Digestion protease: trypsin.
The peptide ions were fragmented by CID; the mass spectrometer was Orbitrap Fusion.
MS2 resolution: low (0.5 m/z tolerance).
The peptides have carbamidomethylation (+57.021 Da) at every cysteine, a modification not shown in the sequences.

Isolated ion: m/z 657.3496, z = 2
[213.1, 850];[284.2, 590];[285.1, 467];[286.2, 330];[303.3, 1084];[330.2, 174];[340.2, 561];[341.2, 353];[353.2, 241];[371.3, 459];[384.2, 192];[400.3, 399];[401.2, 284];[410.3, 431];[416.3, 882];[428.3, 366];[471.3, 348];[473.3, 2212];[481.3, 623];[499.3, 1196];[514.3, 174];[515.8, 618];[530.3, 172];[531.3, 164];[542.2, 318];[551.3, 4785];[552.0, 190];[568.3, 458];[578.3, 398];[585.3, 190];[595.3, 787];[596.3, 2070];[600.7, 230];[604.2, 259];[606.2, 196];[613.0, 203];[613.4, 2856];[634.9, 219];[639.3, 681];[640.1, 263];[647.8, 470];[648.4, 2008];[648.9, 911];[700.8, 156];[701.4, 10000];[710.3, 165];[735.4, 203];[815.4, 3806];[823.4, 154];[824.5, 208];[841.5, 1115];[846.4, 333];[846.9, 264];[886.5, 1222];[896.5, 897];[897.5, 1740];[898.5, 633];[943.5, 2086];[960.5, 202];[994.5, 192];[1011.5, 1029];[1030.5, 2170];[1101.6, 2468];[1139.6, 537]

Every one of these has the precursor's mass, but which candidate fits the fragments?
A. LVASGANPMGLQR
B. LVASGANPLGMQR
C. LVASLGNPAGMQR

A fits best. Looking at matched b and y ions, we get 24 for A, 21 for B and 14 for C.

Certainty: firm, 99%
Assignments: 303.3 -> y2+; 416.3 -> y3+; 473.3 -> y4+; 604.2 -> y5+; 701.4 -> y6+; 815.4 -> y7+; 886.5 -> y8+; 943.5 -> y9+; 1030.5 -> y10+; 515.8 -> y10++; 1101.6 -> y11+; 551.3 -> y11++; 213.1 -> b2+; 284.2 -> b3+; 371.3 -> b4+; 428.3 -> b5+; 499.3 -> b6+; 613.4 -> b7+; 841.5 -> b9+; 898.5 -> b10+; 1011.5 -> b11+; 1139.6 -> b12+; 353.2 -> b4-H2O+; 410.3 -> b5-H2O+; 481.3 -> b6-H2O+; 595.3 -> b7-H2O+; 596.3 -> b7-NH3+; 823.4 -> b9-H2O+; 824.5 -> b9-NH3+; 994.5 -> b11-NH3+; 400.3 -> a5+; 471.3 -> a6+; 648.4 -> p-H2O++